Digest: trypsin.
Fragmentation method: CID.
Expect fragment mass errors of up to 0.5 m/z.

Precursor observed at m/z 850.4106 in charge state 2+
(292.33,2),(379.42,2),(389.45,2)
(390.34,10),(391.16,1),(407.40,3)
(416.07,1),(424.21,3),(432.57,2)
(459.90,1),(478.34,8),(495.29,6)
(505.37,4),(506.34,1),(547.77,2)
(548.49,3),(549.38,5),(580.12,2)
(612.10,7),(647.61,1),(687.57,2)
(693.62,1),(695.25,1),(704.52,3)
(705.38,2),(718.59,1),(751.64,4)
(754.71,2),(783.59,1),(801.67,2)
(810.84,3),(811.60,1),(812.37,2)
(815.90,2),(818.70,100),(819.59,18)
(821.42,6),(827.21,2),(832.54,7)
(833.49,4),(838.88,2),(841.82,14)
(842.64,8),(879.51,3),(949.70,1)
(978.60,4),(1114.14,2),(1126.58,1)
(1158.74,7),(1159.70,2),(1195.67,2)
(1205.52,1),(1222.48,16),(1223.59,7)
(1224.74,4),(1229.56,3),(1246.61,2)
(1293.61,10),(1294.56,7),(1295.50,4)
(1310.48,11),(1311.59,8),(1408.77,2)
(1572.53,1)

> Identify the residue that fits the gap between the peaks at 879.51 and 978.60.
The distance between the peaks is 99.09, which fits the residue mass of valine (V), 99.07.

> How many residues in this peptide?
Residues: 15.

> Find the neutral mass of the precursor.
1698.807 Da. Working: subtract the proton mass 1.00728 from the m/z, then multiply by 2.

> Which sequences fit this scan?
KYDAPFVQM[+15.9949]VDASGR - 0.99

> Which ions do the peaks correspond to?
| m/z | ion |
|---|---|
| 1222.48 | y11 |
| 841.82 | precursor-H2O++ |
| 1310.48 | b11 |
| 1293.61 | y12 or b11-NH3 |
| 390.34 | y4 or b3-NH3 |
| 1311.59 | b11 isotope |
| 478.34 | b4 |
| 1223.59 | y11 isotope |
| 612.10 | y11++ |
| 821.42 | b7 |
| 505.37 | y5 |
| 978.60 | y9 |
| 879.51 | y8 |
| 704.52 | b6-H2O |
| 407.40 | b3 |
| 506.34 | y5 isotope |

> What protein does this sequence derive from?
Isoleucine--tRNA ligase (ileS, A0A1M6B3W7, Butyrivibrio fibrisolvens), residues 350 to 364.

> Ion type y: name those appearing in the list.
y5, y8, y9 and y11.

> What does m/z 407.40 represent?
Peak at m/z 407.40, assigned b3: the first 3 residues (KYD), charge 1+.